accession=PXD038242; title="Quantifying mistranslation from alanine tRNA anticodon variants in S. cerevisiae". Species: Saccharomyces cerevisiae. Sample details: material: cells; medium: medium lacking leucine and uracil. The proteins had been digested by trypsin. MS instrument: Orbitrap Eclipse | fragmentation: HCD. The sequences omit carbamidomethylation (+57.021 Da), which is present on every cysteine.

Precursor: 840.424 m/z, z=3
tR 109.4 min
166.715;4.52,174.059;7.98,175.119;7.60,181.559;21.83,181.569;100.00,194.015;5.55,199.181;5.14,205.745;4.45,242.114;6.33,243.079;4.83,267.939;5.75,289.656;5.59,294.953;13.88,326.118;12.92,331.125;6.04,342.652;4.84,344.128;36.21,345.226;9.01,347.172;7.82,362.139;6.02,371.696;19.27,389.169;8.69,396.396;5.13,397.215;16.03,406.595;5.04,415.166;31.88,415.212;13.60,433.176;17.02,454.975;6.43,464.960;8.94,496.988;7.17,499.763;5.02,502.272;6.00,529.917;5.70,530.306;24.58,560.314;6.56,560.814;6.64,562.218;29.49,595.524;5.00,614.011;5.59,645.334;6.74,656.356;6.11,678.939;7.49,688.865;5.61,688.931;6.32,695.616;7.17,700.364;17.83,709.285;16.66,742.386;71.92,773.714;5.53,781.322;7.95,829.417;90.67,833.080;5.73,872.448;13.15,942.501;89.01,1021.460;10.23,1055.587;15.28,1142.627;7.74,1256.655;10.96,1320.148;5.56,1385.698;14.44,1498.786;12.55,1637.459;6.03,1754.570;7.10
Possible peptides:
1. [+42.0106]-MSTAEFAQLLENSILSPDQNIR	near certain, 99%
Matched intensity: 59%
Bond coverage: 16 of 21
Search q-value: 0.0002
Protein match: Importin subunit beta-1 (KAP95, Q06142)
Position in protein: 1-22
Taxon: Saccharomyces cerevisiae
Measured neutral mass: 2518.250 Da
Assigned peaks:
166.715;4.52 <?>,174.059;7.98 <b1>,175.119;7.60 <y1>,181.559;21.83 <?>,181.569;100.00 <?>,194.015;5.55 <?>,199.181;5.14 <?>,205.745;4.45 <?>,242.114;6.33 <?>,243.079;4.83 <b2-H2O>,267.939;5.75 <?>,289.656;5.59 <?>,294.953;13.88 <?>,326.118;12.92 <?>,331.125;6.04 <internal-ENS>,342.652;4.84 <?>,344.128;36.21 <b3-H2O>,345.226;9.01 <?>,347.172;7.82 <internal-FAQ>,362.139;6.02 <b3>,371.696;19.27 <y6²⁺>,389.169;8.69 <internal-STAE>,396.396;5.13 <?>,397.215;16.03 <?>,406.595;5.04 <?>,415.166;31.88 <b4-H2O>,415.212;13.60 <y7²⁺>,433.176;17.02 <b4>,454.975;6.43 <?>,464.960;8.94 <?>,496.988;7.17 <?>,499.763;5.02 <?>,502.272;6.00 <?>,529.917;5.70 <?>,530.306;24.58 <y4>,560.314;6.56 <?>,560.814;6.64 <?>,562.218;29.49 <b5>,595.524;5.00 <?>,614.011;5.59 <?>,645.334;6.74 <y5>,656.356;6.11 <?>,678.939;7.49 <?>,688.865;5.61 <?>,688.931;6.32 <?>,695.616;7.17 <?>,700.364;17.83 <?>,709.285;16.66 <b6>,742.386;71.92 <y6>,773.714;5.53 <?>,781.322;7.95 <?>,829.417;90.67 <y7>,833.080;5.73 <?>,872.448;13.15 <?>,942.501;89.01 <y8>,1021.460;10.23 <b9>,1055.587;15.28 <y9>,1142.627;7.74 <y10>,1256.655;10.96 <y11>,1320.148;5.56 <?>,1385.698;14.44 <y12>,1498.786;12.55 <y13>,1637.459;6.03 <?>,1754.570;7.10 <?>